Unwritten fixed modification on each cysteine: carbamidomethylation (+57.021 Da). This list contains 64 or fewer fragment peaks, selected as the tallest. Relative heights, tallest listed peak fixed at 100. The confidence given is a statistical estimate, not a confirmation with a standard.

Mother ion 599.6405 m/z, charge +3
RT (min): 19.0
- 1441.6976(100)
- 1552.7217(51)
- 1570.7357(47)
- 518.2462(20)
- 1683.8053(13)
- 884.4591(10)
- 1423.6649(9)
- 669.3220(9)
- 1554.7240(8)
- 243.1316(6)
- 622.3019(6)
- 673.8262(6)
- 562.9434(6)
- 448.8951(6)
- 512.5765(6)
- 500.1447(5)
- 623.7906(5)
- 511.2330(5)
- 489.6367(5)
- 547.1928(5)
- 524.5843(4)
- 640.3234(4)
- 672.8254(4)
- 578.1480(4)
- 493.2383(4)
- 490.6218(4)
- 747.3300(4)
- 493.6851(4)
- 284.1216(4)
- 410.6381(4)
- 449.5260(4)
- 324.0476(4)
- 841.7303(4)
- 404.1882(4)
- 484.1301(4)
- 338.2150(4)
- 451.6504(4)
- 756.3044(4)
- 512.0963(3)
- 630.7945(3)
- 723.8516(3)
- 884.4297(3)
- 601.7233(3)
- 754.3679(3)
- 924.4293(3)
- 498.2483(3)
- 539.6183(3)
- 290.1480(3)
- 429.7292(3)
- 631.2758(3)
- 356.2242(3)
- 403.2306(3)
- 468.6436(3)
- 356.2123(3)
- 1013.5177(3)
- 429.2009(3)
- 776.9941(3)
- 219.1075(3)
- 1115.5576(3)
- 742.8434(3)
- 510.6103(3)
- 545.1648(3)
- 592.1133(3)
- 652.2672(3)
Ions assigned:
ion	m/z
y2	290.1480
y3	403.2306
y5	669.3220
y7	884.4591
y8	1013.5177
y10(2+)	622.3019
y11(2+)	672.8254
y12	1441.6976
y13	1570.7357
y14	1683.8053
b3	356.2123
y8-18(2+)	498.2483
y12-18	1423.6649
y13-18	1552.7217
internal PTET	429.2009
Putative peptide: LIEPTETESKHELDR
Certainty: almost certain
Formula: C76H125N21O29; Precursor error: +2.5 ppm; Matched intensity: 56%; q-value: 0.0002; Taxon: Caulobacter vibrioides; Precursor neutral mass: 1795.900 Da; Termini: one end was not made by the enzyme; Residues whose order the peaks leave open: E6-T7, S9-K10, H11-E12, D14-R15

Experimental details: Species of origin: Caulobacter vibrioides NA1000. Experimental condition: strain: NA1000; medium: PYE. Proteins were subjected to digestion with trypsin. Run on timsTOF Pro.